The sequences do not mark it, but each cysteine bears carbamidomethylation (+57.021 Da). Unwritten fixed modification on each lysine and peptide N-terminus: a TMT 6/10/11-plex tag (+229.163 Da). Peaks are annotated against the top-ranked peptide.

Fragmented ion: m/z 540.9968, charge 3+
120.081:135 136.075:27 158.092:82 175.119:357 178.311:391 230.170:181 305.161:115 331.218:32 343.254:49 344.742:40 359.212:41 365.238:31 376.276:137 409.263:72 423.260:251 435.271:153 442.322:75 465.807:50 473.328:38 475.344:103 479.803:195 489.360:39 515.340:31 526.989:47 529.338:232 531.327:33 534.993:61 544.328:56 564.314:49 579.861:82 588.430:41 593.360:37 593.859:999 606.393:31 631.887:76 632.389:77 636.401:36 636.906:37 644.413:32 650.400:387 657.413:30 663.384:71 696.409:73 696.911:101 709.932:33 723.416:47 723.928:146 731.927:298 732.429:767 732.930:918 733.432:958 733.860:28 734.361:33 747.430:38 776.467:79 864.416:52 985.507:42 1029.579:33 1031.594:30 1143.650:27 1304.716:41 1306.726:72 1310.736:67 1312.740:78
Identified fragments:
| m/z | ion |
|---|---|
| 175.119 | y(1) +R |
| 435.271 | y(3) +LF |
| 564.314 | y(4) +E |
| 663.384 | y(5) +V |
| 776.467 | y(6) +I |
| 631.887 | y(8)++ +KE |
| 359.212 | b(1) +E |
| 423.260 | b(3)++ +KE |
| 479.803 | b(4)++ +I |
| 529.338 | b(5)++ +V |
| 593.859 | b(6)++ +E |
| 650.400 | b(7)++ +L |
| 723.928 | b(8)++ +F |
| 158.092 | y(1)-NH3 |
| 305.161 | y(2)-NH3 |
| 331.218 | a(1) |
| 534.993 | precursor-H2O+++ |
| 120.081 | immonium F |
| 230.170 | cleaved tag |
| 632.389 | y(8)++ 13C |
First choice: EKEIVELFR
Match confidence: 0.99
Elemental formula: C69[13C]8H127N15[15N]2O20 | Precursor mass error: +2.1 ppm | Cleavages seen: 7 of 8 | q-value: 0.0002 | Observed mass: 1619.969 Da | Order not shown by the fragments: K2-E3

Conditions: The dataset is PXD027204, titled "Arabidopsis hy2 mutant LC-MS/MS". The specimen is from Arabidopsis thaliana. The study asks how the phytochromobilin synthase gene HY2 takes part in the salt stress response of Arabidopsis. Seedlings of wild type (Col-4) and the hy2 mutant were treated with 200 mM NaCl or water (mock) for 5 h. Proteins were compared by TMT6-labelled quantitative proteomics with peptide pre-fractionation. Recorded for this sample: strain: Col-4; material: seedlings; genotype: wild type; medium: half-strength Murashige and Skoog, 1% sucrose, agar; fraction: 5. The protease here was trypsin. Instrument and fragmentation method: Orbitrap Fusion Lumos, HCD.